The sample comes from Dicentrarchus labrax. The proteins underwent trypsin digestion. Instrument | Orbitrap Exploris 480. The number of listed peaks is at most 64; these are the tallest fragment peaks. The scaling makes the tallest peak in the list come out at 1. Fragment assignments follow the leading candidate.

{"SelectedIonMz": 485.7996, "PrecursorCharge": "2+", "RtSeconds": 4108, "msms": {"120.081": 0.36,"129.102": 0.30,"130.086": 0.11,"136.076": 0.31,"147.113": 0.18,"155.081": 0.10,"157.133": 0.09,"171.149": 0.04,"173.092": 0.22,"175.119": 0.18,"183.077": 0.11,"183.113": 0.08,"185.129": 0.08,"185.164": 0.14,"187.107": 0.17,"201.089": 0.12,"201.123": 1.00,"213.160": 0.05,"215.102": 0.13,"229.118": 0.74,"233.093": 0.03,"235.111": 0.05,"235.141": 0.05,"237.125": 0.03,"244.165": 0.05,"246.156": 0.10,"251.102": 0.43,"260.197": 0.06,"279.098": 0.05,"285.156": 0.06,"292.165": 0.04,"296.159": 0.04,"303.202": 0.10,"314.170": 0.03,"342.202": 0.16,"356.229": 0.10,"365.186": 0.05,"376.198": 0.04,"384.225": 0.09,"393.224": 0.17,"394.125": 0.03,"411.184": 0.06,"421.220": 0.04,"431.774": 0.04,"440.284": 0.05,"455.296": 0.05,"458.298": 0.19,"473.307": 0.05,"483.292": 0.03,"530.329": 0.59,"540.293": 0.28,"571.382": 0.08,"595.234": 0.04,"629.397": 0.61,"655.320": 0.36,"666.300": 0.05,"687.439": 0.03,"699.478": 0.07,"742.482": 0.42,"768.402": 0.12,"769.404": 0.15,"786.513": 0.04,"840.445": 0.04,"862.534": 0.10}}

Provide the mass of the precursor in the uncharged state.
Evaluating 2 × (m/z − 1.00728) gives 969.585 Da.

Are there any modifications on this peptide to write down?
No modification to report.

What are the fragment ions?
y1 +K at 147.113; y3 +GV at 303.202; y5 +GL at 473.307; y6 +G at 530.329; y7 +V at 629.397; y8 +L at 742.482; b2 +DL at 229.118; b3 +L at 342.202; y1-H2O at 129.102; y1-NH3 at 130.086; a2 at 201.123; LV-CO internal at 185.164; LV internal at 213.160; GGLG internal at 285.156

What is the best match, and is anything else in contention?
DLLVGGLGVK
ID confidence: almost certain, 99%

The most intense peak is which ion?
Ion: a2. m/z: 201.123. Corresponds to the first 2 residues (DL), charge 1+, minus CO.

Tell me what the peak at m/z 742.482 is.
What appears at m/z 742.482 is y8, namely the last 8 residues (LVGGLGVK), charge 1+.

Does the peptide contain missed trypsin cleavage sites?
No missed cleavages.